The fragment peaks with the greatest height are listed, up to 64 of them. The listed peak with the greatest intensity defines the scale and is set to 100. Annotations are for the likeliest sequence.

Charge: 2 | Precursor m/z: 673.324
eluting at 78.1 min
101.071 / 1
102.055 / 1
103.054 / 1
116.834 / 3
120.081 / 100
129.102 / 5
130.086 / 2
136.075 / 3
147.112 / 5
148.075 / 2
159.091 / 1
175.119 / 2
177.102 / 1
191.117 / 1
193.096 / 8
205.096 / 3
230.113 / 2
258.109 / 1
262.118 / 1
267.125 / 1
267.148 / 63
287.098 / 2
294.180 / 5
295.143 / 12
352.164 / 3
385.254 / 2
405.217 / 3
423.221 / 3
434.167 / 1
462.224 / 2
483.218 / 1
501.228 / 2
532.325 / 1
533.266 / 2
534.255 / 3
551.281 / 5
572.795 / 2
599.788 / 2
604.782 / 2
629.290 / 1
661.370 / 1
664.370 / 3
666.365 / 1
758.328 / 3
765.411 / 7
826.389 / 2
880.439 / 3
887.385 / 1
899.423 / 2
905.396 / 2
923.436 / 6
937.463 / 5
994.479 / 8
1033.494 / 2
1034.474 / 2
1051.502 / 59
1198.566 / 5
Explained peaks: 101.071 immonium Q, 102.055 immonium E, 120.081 immonium F, 129.102 y1-H2O+, 130.086 y1-NH3+, 147.112 y1+, 177.102 FG-CO internal, 205.096 FG internal, 230.113 QE-CO internal, 258.109 QE internal, 262.118 FGG internal, 267.148 a2+, 287.098 GGGD internal, 294.180 y2+, 295.143 b2+, 352.164 b3+, 423.221 y3+, 533.266 y4-H2O+, 534.255 y4-NH3+, 551.281 y4+, 599.788 y11++, 664.370 y5+, 765.411 y6+, 880.439 y7+, 937.463 y8+, 994.479 y9+, 1033.494 y10-H2O+, 1051.502 y10+, 1198.566 y11+
Sequences that fit: {"FFGGGDTLQEFK": "high"}
Theoretical neutral mass: 1344.6350 Da
Share of listed intensity explained: 83%
Backbone bonds with an ion: 11 of 11
Measured neutral mass: 1344.633 Da

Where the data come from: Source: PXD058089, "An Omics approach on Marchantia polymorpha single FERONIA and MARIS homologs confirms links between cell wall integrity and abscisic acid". The sample was sourced from Marchantia polymorpha. Conditions of this sample: run type: fraction series; material: thallus with rhizoids; pooled conditions: Tak-1, Tak-2, Mpfer-1, Mpmri-1; extract: strong cation exchange fractionation; fraction: SCX fraction 8. Digestion: trypsin. MS instrument: Q Exactive Plus | fragmentation: HCD.